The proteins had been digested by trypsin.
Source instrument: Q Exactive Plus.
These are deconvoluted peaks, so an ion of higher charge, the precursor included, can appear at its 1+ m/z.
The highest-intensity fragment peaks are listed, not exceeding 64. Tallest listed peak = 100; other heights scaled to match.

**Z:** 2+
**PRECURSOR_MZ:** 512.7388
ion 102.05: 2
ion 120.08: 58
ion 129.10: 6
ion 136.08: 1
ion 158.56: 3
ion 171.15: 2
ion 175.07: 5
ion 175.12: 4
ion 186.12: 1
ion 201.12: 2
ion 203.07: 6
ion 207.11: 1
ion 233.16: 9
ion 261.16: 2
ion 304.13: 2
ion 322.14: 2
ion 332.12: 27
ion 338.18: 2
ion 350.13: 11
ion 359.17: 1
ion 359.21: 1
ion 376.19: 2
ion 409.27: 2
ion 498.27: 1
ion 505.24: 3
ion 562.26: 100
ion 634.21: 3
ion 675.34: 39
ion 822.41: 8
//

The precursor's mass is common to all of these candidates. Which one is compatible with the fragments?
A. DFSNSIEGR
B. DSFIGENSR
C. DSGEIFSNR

Candidate B.

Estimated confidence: high
Assigned peaks: 562.26 (y5+) | 120.08 (immonium F) | 675.34 (y6+) | 332.12 (b3-H2O+) | 350.13 (b3+) | 233.16 (internal FI-CO) | 822.41 (y7+) | 203.07 (b2+) | 175.07 (a2+) | 175.12 (y1+) | 505.24 (y4+) | 376.19 (y3+) | 338.18 (y6++) | 261.16 (internal FI) | 322.14 (a3+) | 102.05 (immonium E) | 359.17 (y3-NH3+)